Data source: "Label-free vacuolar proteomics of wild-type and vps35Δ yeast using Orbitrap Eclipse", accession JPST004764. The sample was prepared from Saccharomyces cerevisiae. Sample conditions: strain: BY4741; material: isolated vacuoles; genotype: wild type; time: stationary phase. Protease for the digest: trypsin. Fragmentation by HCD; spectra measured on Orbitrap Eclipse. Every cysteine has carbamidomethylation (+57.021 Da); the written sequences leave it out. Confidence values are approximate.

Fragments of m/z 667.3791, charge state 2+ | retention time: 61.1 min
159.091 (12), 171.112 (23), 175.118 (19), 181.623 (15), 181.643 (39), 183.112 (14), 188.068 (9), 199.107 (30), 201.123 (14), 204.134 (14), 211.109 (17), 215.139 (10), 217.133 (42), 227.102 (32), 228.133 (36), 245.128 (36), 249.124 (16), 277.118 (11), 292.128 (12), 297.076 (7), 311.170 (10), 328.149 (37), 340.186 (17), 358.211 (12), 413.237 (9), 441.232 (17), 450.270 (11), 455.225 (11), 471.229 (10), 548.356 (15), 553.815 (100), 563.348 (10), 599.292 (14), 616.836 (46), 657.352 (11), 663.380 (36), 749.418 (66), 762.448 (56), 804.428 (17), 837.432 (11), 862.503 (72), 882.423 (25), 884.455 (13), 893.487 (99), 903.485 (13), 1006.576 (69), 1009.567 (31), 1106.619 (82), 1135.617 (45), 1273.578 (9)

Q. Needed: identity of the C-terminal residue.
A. That is lysine (K).

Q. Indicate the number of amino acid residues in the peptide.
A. It contains 12 residues.

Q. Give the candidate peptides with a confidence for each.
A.
* LNPFLGELFVGK - 99%

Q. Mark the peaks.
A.
m/z 553.815: y10++
m/z 1106.619: y10+
m/z 862.503: y8+
m/z 749.418: y7+
m/z 228.133: b2+
m/z 1009.567: y9+
m/z 211.109: b2-NH3+
m/z 204.134: y2+
m/z 358.211: internal PFL
m/z 455.225: b4-NH3+
m/z 450.270: y4+
m/z 563.348: y5+
m/z 413.237: internal LGEL

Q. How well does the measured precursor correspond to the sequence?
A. From the calculated m/z, 667.3794, an error of -0.4 ppm follows.

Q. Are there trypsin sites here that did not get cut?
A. No site was missed.

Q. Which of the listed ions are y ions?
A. y2, y4, y5, y7, y8, y9 and y10.

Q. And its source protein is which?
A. Oxysterol-binding protein homolog 4 (KES1, P35844), residues 111 to 122.